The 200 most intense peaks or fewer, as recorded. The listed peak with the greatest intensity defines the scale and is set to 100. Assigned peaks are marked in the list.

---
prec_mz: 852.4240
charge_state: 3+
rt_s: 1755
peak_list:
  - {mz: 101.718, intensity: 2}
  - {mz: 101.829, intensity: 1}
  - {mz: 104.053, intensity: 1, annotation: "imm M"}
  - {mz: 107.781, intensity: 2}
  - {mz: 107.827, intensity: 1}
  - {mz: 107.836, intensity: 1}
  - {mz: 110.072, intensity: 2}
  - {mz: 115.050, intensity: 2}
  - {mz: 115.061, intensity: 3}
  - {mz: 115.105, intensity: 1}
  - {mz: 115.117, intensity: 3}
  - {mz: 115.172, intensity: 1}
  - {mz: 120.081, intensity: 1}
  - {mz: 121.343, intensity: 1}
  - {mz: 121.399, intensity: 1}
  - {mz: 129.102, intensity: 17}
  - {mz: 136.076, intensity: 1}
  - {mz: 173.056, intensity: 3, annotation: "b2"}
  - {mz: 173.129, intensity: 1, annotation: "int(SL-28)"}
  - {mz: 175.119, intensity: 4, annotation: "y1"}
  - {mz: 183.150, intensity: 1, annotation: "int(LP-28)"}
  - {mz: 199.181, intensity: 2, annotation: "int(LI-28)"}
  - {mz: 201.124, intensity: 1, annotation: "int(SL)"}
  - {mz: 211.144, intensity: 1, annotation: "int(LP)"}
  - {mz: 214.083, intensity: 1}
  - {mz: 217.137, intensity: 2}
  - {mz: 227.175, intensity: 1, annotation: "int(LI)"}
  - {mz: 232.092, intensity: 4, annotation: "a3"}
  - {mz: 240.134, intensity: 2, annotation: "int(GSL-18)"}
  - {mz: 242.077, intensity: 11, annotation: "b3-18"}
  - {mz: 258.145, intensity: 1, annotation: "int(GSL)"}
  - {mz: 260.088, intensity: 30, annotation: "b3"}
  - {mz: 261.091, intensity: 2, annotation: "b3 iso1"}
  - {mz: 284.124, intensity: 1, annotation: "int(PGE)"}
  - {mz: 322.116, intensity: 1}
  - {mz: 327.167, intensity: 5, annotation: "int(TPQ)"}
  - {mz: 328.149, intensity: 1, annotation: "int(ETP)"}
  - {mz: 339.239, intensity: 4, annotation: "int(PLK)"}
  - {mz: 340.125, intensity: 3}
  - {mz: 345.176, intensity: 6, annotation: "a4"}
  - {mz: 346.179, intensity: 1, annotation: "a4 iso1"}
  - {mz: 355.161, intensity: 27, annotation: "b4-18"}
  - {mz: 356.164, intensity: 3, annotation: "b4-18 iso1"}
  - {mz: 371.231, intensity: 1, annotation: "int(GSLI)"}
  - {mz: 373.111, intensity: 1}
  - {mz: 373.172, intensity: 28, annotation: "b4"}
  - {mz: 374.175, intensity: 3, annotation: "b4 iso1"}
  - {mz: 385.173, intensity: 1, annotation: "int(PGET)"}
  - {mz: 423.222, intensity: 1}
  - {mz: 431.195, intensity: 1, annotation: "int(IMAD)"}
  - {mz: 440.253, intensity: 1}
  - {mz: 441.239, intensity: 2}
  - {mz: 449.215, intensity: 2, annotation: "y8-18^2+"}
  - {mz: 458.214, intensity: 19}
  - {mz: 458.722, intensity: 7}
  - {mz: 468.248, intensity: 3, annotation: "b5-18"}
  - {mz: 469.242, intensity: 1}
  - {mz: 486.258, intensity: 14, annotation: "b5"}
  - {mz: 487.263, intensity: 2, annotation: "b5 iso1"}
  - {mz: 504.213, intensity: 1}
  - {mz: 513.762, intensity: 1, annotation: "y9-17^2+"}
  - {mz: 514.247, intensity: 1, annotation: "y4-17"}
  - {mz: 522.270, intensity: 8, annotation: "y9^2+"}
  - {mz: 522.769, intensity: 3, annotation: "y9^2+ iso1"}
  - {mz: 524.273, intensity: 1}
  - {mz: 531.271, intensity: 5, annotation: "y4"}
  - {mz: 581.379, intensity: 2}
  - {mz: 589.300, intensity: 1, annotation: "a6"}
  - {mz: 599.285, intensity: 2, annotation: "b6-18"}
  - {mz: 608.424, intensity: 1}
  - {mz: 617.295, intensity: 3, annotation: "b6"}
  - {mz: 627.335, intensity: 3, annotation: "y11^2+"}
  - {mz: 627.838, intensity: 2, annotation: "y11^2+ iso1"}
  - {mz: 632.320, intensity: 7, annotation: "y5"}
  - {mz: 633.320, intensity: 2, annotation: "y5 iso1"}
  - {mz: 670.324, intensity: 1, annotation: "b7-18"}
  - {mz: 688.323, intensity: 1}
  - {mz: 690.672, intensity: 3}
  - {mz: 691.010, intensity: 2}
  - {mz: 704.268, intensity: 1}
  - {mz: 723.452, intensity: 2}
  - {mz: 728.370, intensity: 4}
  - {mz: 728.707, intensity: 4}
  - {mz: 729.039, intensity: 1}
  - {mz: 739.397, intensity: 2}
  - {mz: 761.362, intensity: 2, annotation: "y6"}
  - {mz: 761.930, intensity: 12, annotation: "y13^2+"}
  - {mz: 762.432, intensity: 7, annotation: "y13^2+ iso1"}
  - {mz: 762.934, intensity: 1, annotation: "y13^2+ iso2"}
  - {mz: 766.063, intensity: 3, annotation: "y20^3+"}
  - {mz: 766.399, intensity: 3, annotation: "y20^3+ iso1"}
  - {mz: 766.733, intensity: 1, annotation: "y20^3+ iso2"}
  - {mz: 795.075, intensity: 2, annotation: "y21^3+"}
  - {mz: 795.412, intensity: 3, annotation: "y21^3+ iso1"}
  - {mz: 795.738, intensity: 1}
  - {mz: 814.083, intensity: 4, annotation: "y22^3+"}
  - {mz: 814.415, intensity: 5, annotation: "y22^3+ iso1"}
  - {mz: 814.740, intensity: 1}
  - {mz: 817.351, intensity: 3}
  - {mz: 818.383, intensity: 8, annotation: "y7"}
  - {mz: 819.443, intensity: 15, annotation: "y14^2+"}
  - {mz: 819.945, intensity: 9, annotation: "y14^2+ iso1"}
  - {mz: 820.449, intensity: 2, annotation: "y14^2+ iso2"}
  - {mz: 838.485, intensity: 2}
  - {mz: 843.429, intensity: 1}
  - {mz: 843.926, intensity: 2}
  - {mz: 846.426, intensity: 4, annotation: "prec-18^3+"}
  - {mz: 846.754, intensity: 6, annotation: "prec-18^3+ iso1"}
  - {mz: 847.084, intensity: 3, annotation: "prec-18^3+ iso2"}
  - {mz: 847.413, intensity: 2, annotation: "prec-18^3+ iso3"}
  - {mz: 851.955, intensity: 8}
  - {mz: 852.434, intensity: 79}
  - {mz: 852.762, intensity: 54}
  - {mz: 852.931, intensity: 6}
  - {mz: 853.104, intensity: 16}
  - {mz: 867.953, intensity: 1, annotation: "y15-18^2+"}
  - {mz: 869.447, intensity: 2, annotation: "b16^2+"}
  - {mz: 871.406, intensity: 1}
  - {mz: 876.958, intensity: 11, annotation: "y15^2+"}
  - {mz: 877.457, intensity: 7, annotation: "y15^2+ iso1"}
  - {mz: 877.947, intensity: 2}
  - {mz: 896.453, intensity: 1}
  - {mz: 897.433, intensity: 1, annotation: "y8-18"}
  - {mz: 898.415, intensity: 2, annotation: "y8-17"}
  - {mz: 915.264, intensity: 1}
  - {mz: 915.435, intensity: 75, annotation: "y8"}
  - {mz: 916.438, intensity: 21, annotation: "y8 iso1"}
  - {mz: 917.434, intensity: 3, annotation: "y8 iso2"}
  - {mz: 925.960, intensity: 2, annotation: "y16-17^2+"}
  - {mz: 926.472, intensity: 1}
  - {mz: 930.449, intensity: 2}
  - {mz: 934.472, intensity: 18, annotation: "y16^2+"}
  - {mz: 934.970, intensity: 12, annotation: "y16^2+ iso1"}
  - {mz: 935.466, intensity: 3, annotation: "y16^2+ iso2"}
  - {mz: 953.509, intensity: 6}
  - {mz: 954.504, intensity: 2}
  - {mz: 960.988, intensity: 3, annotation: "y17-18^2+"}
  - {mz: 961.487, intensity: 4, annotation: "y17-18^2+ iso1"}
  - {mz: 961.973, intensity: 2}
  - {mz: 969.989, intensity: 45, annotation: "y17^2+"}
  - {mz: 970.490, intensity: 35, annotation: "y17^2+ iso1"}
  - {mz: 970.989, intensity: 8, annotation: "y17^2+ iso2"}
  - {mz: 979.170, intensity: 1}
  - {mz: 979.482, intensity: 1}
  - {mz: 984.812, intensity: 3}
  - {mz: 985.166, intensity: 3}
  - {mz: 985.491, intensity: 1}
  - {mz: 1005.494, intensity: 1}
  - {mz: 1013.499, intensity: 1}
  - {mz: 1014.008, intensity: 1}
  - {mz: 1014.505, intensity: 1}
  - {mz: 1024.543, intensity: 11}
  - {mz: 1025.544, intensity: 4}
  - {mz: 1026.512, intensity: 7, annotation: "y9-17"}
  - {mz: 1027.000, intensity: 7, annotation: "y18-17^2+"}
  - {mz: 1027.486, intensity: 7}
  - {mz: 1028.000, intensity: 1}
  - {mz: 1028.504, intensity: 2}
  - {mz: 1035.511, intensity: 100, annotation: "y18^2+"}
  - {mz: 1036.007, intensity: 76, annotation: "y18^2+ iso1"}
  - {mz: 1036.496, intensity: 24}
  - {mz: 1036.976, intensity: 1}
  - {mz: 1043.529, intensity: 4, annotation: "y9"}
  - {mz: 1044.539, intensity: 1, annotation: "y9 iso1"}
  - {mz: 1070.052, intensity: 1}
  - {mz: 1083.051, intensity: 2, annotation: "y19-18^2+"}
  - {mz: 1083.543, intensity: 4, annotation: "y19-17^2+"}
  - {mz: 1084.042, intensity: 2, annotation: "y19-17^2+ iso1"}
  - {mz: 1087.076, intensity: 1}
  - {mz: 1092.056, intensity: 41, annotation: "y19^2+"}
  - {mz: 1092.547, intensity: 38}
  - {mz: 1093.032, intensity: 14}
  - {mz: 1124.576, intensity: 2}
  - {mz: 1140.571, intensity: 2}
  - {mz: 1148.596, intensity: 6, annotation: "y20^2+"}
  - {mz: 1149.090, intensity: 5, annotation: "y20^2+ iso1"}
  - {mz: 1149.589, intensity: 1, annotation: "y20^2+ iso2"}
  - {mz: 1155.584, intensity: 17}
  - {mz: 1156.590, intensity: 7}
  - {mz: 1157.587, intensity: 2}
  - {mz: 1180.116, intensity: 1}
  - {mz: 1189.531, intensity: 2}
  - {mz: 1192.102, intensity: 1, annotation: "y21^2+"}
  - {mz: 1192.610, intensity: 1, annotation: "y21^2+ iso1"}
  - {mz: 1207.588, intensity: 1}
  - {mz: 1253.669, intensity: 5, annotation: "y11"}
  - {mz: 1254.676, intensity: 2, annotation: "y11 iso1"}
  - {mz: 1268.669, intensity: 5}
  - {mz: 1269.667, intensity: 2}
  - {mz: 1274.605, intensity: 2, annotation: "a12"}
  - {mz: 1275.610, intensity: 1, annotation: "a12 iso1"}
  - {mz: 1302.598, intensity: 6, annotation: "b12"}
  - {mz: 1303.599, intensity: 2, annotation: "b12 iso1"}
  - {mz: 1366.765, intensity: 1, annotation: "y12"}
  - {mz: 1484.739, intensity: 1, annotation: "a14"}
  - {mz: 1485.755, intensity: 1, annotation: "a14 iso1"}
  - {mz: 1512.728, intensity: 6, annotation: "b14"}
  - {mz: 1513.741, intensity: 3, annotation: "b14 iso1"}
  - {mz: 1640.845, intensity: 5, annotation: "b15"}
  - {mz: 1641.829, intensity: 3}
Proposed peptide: DGSLIMADDDRLPLKPGETPQMR
Est. probability: 99%
Alternatives: none
PTMs: none | Matched intensity: 65% | Source protein: Sulfate adenylyltransferase subunit 2 (cysD, B2URN8) | Observed mass: 2554.250 Da | Order not fixed by the main ion series: P13-L14, P20-M22

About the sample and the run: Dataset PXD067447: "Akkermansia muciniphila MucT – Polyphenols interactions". Source organism: Akkermansia muciniphila ATCC BAA-835. Digestion was done with trypsin. Acquisition: HCD on Orbitrap Exploris 480.